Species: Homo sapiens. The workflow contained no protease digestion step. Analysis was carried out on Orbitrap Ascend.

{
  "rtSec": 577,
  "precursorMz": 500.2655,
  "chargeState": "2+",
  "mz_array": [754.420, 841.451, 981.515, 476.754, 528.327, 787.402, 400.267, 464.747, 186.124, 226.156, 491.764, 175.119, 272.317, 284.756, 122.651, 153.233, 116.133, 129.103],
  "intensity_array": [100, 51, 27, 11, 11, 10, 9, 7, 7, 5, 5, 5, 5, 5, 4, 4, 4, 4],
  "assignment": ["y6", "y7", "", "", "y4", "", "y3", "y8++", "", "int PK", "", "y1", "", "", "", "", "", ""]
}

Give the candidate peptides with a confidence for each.
ASSPEQPKR (0.99)